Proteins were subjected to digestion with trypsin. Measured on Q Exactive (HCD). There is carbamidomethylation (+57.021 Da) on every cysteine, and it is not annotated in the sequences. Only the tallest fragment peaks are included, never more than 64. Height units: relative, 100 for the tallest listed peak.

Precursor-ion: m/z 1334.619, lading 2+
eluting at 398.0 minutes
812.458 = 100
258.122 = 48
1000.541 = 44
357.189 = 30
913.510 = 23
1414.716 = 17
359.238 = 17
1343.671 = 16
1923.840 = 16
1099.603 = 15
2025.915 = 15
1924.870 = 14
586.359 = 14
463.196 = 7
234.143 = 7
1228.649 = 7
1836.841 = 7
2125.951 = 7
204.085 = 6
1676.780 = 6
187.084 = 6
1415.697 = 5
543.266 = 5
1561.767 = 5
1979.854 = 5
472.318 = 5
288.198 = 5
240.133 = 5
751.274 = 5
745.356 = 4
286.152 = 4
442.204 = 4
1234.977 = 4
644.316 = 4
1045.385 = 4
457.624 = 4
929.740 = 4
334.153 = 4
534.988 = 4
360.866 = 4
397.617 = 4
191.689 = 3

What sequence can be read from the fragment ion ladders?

The precursor's neutral mass is 2667.223 Da, given m/z 1334.619 and charge 2+.

y ions: C-terminus first, starting mass water plus a proton (19.018):
y2 288.198: +269.180 = a gap (could be L/I + R, in either order)
y3 359.238: +71.040 = A
y4 472.318: +113.080 = L/I
y5 586.359: +114.041 = N
y7 812.458: +226.099 = a gap (could be E + P, in either order)
y8 913.510: +101.052 = T
y9 1000.541: +87.031 = S
y10 1099.603: +99.062 = V
y11 1228.649: +129.046 = E
y12 1343.671: +115.022 = D
y13 1414.716: +71.045 = A
y14 1561.767: +147.051 = F
y15 1676.780: +115.013 = D
y17 1923.840: +247.060 = a gap (could be C(+57.02) + S, in either order)
y19 2125.951: +202.111 = a mass that would fit T + T
Spacing between the final y ion and MH+: 542.28 = a stretch that the mass alone does not identify

b ladder as read from the N-terminus, with a proton (1.007) as the base:
b2 258.122: +257.115 = a gap (could be A + W, or E + Q, in either order)
b3 357.189: +99.067 = V
b4 543.266: +186.077 = W
b5 644.316: +101.050 = T
b6 745.356: +101.040 = T

That gives [257.115 Da]VWTT[247.060 Da]DFADEVST[226.099 Da]NLA[269.180 Da]; these steps do not settle the rest. Read L as L or I.

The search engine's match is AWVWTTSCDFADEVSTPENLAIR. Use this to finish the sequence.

AW accounts for the 257.115 gap (calc. 257.116).
SC[+57.0215] accounts for the 247.060 gap (calc. 247.063).
PE accounts for the 226.099 gap (calc. 226.095).
IR accounts for the 269.180 gap (calc. 269.185).
Calculated mass 2667.228 Da; observed 2667.223 Da.

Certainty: 99%
Marked peaks:
258.12: b2
286.15: WV internal
288.20: y2
357.19: b3
359.24: y3
472.32: y4
543.27: b4
586.36: y5
644.32: b5
745.36: b6
812.46: y7
913.51: y8
1000.54: y9
1099.60: y10
1228.65: y11
1343.67: y12
1414.72: y13
1561.77: y14
1676.78: y15
1836.84: y16
1923.84: y17
2125.95: y19